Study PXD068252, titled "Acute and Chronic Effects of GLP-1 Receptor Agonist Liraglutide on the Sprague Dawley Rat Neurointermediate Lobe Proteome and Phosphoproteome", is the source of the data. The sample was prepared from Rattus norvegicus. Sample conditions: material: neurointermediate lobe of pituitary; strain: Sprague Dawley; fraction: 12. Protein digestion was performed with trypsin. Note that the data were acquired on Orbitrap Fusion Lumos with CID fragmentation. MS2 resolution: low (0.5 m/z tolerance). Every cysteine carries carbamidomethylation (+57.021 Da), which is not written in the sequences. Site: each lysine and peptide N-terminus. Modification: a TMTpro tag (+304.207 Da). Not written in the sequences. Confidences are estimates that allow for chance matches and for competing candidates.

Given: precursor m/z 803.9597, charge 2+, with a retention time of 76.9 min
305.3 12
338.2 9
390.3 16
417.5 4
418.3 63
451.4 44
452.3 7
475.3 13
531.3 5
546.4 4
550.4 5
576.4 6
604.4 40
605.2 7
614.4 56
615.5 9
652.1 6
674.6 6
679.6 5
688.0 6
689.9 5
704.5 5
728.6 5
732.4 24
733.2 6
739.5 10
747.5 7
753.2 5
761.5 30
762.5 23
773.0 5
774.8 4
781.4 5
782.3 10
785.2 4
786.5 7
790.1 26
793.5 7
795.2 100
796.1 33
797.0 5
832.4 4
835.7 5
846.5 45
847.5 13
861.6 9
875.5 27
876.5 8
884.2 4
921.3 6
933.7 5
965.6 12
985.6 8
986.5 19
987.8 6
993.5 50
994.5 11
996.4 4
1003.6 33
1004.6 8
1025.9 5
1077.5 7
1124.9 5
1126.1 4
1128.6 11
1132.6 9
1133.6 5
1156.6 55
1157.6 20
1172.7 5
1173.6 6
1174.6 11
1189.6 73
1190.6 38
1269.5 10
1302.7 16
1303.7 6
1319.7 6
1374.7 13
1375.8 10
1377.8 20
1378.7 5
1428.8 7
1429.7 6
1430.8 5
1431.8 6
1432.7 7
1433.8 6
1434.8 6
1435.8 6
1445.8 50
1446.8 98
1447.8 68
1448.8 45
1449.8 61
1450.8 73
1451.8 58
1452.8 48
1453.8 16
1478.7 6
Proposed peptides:
1. LGEQNFYK (confident)
Cleavages seen: 7 of 7; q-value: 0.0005; From protein: Collagen alpha-2(VI) chain (Col6a2, A6JKC0); Residues: 852-859; Neutral mass: 1605.905 Da; Residues whose order the peaks leave open: none
Fragment ions: 451.4 is y1 | 614.4 is y2 | 761.5 is y3 | 875.5 is y4 | 1003.6 is y5 | 1132.6 is y6 | 1189.6 is y7 | 418.3 is b1 | 475.3 is b2 | 604.4 is b3 | 732.4 is b4 | 846.5 is b5 | 993.5 is b6 | 1156.6 is b7 | 985.6 is y5-H2O | 986.5 is y5-NH3 | 1172.7 is y7-NH3 | 390.3 is a1 | 576.4 is a3 | 965.6 is a6 | 795.2 is precursor-H2O^2+ | 452.3 is y1 isotope | 615.5 is y2 isotope | 733.2 is b4 isotope | 847.5 is b5 isotope | 876.5 is y4 isotope | 994.5 is b6 isotope | 1004.6 is y5 isotope | 1133.6 is y6 isotope | 1157.6 is b7 isotope | 1190.6 is y7 isotope